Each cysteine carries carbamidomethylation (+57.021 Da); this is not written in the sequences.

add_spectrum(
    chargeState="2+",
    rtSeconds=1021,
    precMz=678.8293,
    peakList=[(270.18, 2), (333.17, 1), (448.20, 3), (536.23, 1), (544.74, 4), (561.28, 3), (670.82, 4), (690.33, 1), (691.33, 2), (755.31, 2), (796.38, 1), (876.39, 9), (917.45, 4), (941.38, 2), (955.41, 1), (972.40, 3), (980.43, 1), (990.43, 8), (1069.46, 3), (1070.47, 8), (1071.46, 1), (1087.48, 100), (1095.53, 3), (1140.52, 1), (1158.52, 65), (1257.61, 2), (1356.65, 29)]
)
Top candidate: VVAPNGEELDADK
How sure: very high, 99%
Modified residues: none
Elemental formula: C57H93N15O23
Theoretical neutral mass: 1355.6569 Da
Error: -9.4 ppm
Bond coverage: 9 of 12
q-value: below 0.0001
Neutral mass: 1355.644 Da
Interpreted peaks: 270.18: b3; 333.17: y3; 448.20: y4; 561.28: y5; 690.33: y6; 796.38: b8; 876.39: y8; 990.43: y9; 1069.46: y10-H2O; 1070.47: y10-NH3; 1087.48: y10; 1095.53: b11; 1140.52: y11-H2O; 1158.52: y11; 1356.65: p

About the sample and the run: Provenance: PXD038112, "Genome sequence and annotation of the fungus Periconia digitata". The sample was sourced from Periconia digitata. Recorded for this sample: strain: Y3 (CNCM I-4278); material: mycelium. Proteins were cut into peptides with trypsin. Mass spectrometer: timsTOF Pro.